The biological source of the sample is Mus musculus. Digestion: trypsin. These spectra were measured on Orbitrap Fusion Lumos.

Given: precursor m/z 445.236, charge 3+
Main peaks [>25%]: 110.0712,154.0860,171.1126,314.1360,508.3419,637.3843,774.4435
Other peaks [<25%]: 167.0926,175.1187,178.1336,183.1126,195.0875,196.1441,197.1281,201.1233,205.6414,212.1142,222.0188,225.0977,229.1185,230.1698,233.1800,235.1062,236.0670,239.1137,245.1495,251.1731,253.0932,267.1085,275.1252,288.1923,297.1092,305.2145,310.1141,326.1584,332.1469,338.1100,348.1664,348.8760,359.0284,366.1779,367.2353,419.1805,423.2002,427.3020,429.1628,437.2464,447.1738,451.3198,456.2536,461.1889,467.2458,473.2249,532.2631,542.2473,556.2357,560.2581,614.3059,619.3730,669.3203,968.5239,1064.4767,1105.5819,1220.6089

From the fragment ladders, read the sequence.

From precursor m/z 445.236 and charge 3+, the neutral mass comes to 1332.686 Da.

The y ladder begins at 19.018 (water plus a proton) and is read from the C-terminus:
y1 451.3198: +432.3020 = K(+304.21)
y2 508.3419: +57.0221 = G
y3 637.3843: +129.0424 = E
y4 774.4435: +137.0592 = H
y6 968.5239: +194.0804 = a gap consistent with G + H
y7 1105.5819: +137.0580 = H
y8 1220.6089: +115.0270 = D
Difference between MH+ and the last y ion: 113.08 = L/I

From a start of one proton (1.007), the b ions read from the N-terminal end:
b2 229.1185: +228.1112 = a gap consistent with D + L/I, or E + V, or M + P
b3 366.1779: +137.0594 = H
b4 423.2002: +57.0223 = G
b5 560.2581: +137.0579 = H

The sequence assigned to this spectrum is IDHGHHEGK(+304.21), and its computed mass is 1332.686 Da. The ladders do not distinguish L from I.

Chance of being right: 0.99
Ion assignments: immonium H = 110.0712 | int HG-CO = 167.0926 | int HG = 195.0875 | a2 = 201.1233 | int DH-CO = 225.0977 | b2 = 229.1185 | int HE-CO = 239.1137 | int DH = 253.0932 | int HE = 267.1085 | int HH = 275.1252 | whole tag = 305.2145 | int DHG = 310.1141 | int HGH = 332.1469 | b3-H2O = 348.1664 | b3 = 366.1779 | b4 = 423.2002 | int DHGH = 447.1738 | y1 = 451.3198 | y5++ = 456.2536 | int GHHE = 461.1889 | y2 = 508.3419 | a5 = 532.2631 | b5-H2O = 542.2473 | b5 = 560.2581 | y3-H2O = 619.3730 | y3 = 637.3843 | y4 = 774.4435 | y6 = 968.5239 | y7 = 1105.5819 | y8 = 1220.6089